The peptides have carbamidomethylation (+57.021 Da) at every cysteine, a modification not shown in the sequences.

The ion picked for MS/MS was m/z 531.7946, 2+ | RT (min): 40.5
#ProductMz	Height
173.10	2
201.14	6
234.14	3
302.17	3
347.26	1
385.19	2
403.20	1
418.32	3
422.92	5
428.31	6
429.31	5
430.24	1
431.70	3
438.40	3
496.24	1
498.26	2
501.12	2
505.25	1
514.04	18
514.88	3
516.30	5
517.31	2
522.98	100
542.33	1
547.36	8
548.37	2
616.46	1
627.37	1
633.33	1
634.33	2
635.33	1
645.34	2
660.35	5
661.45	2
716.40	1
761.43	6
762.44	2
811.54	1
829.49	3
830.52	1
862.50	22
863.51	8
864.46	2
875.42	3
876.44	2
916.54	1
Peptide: AETTLEALSK
ID confidence: 0.99
PTMs: none | Elemental formula: C45H79N11O18 | Theoretical neutral mass: 1061.5605 Da | Precursor error: +13.3 ppm | Measured neutral mass: 1061.575 Da | Residues the ladder does not order: A1-E2
Marked peaks:
  173.10 a2
  201.14 b2
  234.14 y2
  302.17 b3
  347.26 y3
  418.32 y4
  431.70 y8 2+
  498.26 b5-H2O
  516.30 b5
  517.31 b5 isotope
  522.98 p-H2O 2+
  547.36 y5
  548.37 y5 isotope
  645.34 b6
  660.35 y6
  661.45 y6 isotope
  716.40 b7
  761.43 y7
  762.44 y7 isotope
  829.49 b8
  830.52 b8 isotope
  862.50 y8
  863.51 y8 isotope
  916.54 b9

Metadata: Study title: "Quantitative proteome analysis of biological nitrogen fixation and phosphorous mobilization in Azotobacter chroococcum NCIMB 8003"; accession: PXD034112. Sample conditions: organism: Azotobacter chroococcum; strain: NCIMB 8003; material: cells. The peptides come from proteins digested with trypsin. The instrument was Orbitrap Fusion, and the fragmentation method was CID. Fragment tolerance: 0.5 m/z.